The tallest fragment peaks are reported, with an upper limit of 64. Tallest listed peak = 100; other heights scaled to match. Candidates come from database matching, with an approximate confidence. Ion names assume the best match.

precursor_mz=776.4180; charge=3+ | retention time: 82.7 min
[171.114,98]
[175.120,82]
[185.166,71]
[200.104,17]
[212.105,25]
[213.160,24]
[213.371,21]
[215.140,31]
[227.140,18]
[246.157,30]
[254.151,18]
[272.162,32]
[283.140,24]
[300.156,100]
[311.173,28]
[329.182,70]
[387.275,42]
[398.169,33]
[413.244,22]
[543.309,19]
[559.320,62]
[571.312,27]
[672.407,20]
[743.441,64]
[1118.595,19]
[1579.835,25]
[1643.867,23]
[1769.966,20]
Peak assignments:
- int IG, 171.11
- y1, 175.12
- int VL-CO, 185.17
- int PN, 212.11
- int VL, 213.16
- b3-H2O, 254.15
- b3, 272.16
- int PNA, 283.14
- int GIE, 300.16
- b4-H2O, 311.17
- b4, 329.18
- y3, 387.28
- int PNAD, 398.17
- y8-NH3^2, 413.24
- y5, 559.32
- b6, 571.31
- y6, 672.41
- y7, 743.44
- y10, 1118.60
- y15, 1643.87
Plausible peptides:
* SAIGIEIPNADKEM[Oxidation]VALGDVLR, probability 0.90
Modified residues: oxidation on M14; Elemental formula: C100H171N27O34S; Theoretical neutral mass: 2326.2202 Da; Matched intensity: 83%; Bonds covered: 10 of 21; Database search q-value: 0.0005; Neutral mass: 2326.232 Da; Order taken from the database: S1-I3, I5-E6, P8-K12, E13-V15, G18-D19, V20-L21

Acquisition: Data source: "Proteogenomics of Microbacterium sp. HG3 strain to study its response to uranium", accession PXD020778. Sampled organism(s): Microbacterium sp. Sample details: strain: HG3. enzyme=trypsin. Instrument for these spectra: Q Exactive HF.